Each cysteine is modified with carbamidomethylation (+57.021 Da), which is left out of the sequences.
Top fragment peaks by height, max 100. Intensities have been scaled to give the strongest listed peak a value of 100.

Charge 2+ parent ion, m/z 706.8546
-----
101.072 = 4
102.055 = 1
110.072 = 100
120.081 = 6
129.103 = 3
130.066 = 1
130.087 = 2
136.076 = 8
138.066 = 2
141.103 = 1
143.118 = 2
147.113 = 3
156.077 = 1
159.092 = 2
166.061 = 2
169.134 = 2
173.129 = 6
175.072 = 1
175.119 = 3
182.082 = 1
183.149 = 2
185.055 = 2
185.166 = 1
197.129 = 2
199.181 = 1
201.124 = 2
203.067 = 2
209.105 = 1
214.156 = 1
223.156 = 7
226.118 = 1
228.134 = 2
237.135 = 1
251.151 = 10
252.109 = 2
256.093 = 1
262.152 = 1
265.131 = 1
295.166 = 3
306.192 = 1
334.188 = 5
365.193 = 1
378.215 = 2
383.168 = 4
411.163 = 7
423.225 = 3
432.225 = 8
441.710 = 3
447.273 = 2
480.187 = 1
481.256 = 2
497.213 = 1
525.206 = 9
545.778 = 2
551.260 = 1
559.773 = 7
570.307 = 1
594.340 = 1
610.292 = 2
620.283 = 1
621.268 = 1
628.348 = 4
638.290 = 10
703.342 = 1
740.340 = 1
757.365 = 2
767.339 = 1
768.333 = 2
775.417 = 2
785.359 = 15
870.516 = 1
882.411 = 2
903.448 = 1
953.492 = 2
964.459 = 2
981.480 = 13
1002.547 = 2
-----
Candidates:
- DSAHNLFPVHIY (confidence 99%)
Monoisotopic mass: 1411.6884 Da | Error: +4.4 ppm | Cleavages seen: 10 of 11 | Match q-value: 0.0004 | Neutral mass: 1411.695 Da | Residues the ladder does not order: D1-S2
What each peak is:
182.082 y1
295.166 y2
432.225 y3
628.348 y5
775.417 y6
1002.547 y8
570.307 y9²⁺
203.067 b2
411.163 b4
525.206 b5
638.290 b6
785.359 b7
882.411 b8
441.710 b8²⁺
981.480 b9
559.773 b10²⁺
185.055 b2-H2O
256.093 b3-H2O
620.283 b6-H2O
621.268 b6-NH3
768.333 b7-NH3
964.459 b9-NH3
551.260 b10-NH3²⁺
175.072 a2
383.168 a4
497.213 a5
610.292 a6
757.365 a7
953.492 a9
169.134 int PV-CO
197.129 int PV
209.105 int AH
223.156 int HI-CO
228.134 int NL
237.135 int VH
251.151 int HI
252.109 int HN
334.188 int PVH
365.193 int HNL
447.273 int PVHI
481.256 int FPVH
110.072 imm. H
120.081 imm. F
136.076 imm. Y

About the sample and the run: Six edible insect species were profiled by nanoflow LC-MS/MS to build homology-based protein databases and detect allergens. The design compares species rather than treatments. Sample details: material: dried whole insect powder. Proteolysis: trypsin. The mass spectrometer was Q Exactive HF.